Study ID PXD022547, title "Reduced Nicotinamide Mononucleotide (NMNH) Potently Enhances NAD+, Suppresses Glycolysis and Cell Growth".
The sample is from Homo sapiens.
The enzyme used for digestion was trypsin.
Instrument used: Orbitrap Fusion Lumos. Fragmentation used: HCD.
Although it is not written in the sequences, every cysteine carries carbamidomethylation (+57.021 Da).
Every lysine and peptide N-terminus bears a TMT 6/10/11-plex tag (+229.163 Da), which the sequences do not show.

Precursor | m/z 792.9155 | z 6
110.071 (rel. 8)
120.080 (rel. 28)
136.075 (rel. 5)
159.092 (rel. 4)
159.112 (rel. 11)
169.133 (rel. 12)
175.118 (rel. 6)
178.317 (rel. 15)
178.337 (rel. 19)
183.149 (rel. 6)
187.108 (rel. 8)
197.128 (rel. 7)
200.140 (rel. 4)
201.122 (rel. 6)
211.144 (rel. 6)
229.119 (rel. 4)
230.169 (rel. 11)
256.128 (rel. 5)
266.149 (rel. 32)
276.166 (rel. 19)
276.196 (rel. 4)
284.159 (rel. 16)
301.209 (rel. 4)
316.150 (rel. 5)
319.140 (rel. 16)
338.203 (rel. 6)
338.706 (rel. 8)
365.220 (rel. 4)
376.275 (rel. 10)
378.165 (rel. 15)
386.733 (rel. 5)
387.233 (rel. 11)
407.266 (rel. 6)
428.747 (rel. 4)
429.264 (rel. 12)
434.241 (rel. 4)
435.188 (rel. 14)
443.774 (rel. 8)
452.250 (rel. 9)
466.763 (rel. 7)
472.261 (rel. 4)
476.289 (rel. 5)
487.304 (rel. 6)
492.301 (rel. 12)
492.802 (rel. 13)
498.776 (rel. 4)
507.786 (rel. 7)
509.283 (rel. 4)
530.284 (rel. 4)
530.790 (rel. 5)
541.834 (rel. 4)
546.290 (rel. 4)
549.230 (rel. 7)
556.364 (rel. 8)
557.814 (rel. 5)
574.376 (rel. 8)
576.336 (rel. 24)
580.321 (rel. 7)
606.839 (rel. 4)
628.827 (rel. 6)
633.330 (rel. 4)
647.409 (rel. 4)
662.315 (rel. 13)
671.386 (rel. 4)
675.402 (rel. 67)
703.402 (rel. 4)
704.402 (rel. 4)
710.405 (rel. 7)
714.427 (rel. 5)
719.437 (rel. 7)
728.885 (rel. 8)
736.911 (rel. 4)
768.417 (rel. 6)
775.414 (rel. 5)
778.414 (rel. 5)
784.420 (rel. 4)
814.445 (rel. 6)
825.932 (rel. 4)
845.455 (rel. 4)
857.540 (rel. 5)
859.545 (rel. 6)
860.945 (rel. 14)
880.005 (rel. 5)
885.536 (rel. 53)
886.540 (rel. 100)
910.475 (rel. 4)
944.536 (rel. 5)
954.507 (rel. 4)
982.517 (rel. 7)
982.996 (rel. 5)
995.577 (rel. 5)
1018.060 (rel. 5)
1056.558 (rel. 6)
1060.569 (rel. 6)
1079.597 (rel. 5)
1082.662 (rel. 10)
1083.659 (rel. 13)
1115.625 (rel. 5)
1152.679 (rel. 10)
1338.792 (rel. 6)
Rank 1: AIFTGHSAVVEDVAWHLLHESLFGSVADDQKLMIWDTR (0.90)
Calculated mass: 4751.4576 Da | Explained intensity: 16% | Cleavages seen: 14 of 37 | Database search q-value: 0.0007 | Protein: Histone-binding protein RBBP7 (RBBP7, Q16576) | Observed mass: 4751.449 Da | Order taken from the database: I2-G5, E11-D12, A14-F23, G24-S25, A27-D29, Q30-D36
Annotated peaks:
110.071: immonium H
120.080: immonium F
159.092: immonium W
175.118: y1
230.169: intact tag
276.166: y2
301.209: b1
428.747: b6++
472.261: b7++
498.776: b8-H2O++
507.786: b8++
606.839: b10++
710.405: y9++
719.437: b5
728.885: b12++
778.414: b13++
860.945: y12++
910.475: y13++
982.517: y15++
1079.597: b18-H2O++